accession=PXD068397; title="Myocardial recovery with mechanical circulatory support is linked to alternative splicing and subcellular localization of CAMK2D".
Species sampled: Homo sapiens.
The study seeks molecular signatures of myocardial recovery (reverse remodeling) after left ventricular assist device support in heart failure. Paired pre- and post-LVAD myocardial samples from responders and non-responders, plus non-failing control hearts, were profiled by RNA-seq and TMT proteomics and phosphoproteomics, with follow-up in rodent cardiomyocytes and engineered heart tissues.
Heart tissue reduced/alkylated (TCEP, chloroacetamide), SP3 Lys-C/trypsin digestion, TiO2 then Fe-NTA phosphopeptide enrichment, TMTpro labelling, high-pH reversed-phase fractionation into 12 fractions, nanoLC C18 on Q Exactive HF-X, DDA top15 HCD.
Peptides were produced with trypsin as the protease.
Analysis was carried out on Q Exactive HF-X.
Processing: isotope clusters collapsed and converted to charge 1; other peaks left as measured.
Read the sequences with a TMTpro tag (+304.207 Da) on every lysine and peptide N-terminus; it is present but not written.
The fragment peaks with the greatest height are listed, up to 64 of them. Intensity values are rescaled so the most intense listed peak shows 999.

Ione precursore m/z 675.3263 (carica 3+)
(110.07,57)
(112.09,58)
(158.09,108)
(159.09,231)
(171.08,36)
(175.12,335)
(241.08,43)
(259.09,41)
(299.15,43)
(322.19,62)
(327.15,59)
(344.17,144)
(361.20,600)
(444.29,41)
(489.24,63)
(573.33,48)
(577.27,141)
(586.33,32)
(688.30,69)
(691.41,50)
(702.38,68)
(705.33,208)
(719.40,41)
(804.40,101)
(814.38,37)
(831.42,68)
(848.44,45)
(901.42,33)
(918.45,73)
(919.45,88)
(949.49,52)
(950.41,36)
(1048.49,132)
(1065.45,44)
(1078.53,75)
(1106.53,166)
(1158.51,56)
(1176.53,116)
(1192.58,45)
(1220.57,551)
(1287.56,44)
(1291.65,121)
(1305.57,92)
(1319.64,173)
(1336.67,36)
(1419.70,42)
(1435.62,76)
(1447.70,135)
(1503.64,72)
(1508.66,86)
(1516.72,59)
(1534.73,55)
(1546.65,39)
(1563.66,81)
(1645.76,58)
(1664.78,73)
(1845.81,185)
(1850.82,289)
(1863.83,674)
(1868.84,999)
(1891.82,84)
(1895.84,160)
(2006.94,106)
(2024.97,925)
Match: REEEEENVQSEWR
Assignment confidence: firm, 99%
Not ruled out: none found
Modified residues: only the fixed ones | Molecular formula: C78[13C]7H131N23[15N]2O32 | Monoisotopic mass: 2022.9568 Da | Error: +0.2 ppm | Matched intensity: 50% | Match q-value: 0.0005 | Protein's organism: Homo sapiens | Neutral mass: 2022.957 Da | Residues whose order the peaks leave open: none
Labelled peaks:
175.12,y1
361.20,y2
577.27,y4
705.33,y5
804.40,y6
918.45,y7
1176.53,y9
1305.57,y10
1563.66,y12
719.40,b3
848.44,b4
489.24,b5 2+
1106.53,b6
1220.57,b7
1319.64,b8
1447.70,b9
1534.73,b10
158.09,y1-NH3
344.17,y2-NH3
688.30,y5-NH3
901.42,y7-NH3
1158.51,y9-H2O
1287.56,y10-H2O
573.33,b2-NH3
702.38,b3-NH3
831.42,b4-NH3
1516.72,b10-H2O
1645.76,b11-H2O
691.41,a3
1078.53,a6
1192.58,a7
1291.65,a8
1419.70,a9
241.08,int(EE-H2O)
259.09,int(EE)
112.09,imm(R-NH3)
159.09,imm(W)